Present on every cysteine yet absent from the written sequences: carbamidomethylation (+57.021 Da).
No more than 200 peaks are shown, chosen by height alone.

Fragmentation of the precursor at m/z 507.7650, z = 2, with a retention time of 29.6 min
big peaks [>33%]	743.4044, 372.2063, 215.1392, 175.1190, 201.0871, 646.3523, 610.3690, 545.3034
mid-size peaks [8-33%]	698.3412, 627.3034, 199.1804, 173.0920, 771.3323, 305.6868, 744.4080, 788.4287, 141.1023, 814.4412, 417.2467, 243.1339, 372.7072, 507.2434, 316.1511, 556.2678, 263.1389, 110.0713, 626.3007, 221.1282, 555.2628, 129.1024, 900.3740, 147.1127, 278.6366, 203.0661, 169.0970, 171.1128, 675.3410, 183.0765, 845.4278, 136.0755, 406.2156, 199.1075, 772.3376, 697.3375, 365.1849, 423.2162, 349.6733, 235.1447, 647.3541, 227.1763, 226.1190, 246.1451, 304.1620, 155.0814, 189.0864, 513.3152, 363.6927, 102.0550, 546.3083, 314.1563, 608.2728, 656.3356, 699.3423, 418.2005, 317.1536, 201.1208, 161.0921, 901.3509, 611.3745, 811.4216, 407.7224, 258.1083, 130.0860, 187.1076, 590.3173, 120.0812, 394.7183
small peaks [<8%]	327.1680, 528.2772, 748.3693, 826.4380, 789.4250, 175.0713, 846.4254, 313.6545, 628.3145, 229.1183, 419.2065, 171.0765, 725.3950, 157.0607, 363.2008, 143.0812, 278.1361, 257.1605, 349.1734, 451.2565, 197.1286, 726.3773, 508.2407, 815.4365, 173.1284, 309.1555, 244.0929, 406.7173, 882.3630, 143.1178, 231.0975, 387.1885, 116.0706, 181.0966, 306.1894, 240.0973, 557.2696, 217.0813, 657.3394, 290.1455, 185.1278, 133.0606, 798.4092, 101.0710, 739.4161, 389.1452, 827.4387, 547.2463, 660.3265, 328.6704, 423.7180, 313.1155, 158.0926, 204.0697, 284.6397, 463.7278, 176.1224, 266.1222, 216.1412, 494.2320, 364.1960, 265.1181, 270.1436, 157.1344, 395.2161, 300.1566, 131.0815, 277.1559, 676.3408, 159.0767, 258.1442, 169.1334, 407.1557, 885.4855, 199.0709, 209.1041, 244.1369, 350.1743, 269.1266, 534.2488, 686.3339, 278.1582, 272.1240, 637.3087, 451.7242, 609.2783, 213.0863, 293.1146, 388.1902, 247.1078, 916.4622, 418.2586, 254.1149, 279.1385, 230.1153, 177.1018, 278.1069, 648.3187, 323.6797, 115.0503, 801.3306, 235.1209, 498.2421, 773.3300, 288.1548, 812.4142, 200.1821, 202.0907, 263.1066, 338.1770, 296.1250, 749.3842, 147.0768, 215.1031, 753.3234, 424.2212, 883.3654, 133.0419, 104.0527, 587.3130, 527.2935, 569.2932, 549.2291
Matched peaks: 102.0550 immonium E; 158.0926 y1-NH3; 161.0921 a2; 171.0765 b2-H2O; 175.1190 y1; 176.1224 y1 isotope; 189.0864 b2; 257.1605 y5++; 258.1083 b3-H2O; 305.6868 y6++; 306.1894 y6++ isotope; 513.3152 y5; 610.3690 y6; 611.3745 y6 isotope; 739.4161 y7; 826.4380 y8; 827.4387 y8 isotope
Peptide candidates:
#1 TSSEPPAGLR (prob. 90%)
Calculated mass: 1013.5142 Da
Bonds covered: 5 of 9
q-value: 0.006
Protein match: BLOC-1-related complex subunit 6 (BORCS6, Q96GS4)
Location: 32-41
Observed mass: 1013.515 Da
Stretches of unproven order: T1-S2, P6-L9

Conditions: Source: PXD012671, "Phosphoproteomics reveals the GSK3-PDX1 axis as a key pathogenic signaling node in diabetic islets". The study covers Homo sapiens and Mus musculus. Sample conditions: material: pancreatic islets. Peptides were generated by digestion with trypsin. Acquired on Q Exactive with HCD.